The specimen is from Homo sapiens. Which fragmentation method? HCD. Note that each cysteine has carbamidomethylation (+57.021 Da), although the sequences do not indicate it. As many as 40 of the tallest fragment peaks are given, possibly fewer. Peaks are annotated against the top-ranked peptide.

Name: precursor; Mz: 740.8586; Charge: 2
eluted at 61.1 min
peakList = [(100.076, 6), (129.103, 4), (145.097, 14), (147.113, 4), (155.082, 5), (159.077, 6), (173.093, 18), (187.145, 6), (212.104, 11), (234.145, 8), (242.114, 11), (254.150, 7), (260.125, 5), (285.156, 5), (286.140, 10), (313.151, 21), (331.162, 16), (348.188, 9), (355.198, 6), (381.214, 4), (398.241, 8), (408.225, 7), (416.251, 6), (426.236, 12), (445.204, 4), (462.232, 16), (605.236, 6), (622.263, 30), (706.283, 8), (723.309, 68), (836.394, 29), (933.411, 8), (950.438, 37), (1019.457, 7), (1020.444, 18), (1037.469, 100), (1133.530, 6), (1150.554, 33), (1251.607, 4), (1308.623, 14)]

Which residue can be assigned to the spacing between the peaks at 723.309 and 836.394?
The separation is 113.085, consistent with leucine or isoleucine (L/I) at residue mass 113.084.

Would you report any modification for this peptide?
Nope.

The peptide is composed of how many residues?
14 residues in total.

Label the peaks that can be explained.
{"y(9)": 1037.47, "y(6)": 723.31, "y(8)": 950.44, "y(10)": 1150.55, "y(5)": 622.26, "y(7)": 836.39, "b(4)-H2O": 313.15, "b(2)": 173.09, "y(9)-NH3": 1020.44, "y(4)": 462.23, "b(4)": 331.16, "a(2)": 145.10, "y(12)": 1308.62, "b(5)-H2O": 426.24, "int TGT-H2O": 242.11, "b(3)-H2O": 212.10, "y(3)": 348.19, "y(6)-NH3": 706.28, "y(8)-NH3": 933.41, "y(2)": 234.15, "y(9)-H2O": 1019.46, "b(11)": 1133.53, "y(5)-NH3": 605.24, "int TG": 159.08, "int TGT": 260.13, "b(2)-H2O": 155.08, "y(1)-H2O": 129.10, "y(11)": 1251.61, "y(4)-NH3": 445.20, "y(1)": 147.11}

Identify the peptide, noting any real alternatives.
ATGTLSNLTCNNSK
Certainty: secure, 99%

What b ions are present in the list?
b2, b4 and b11.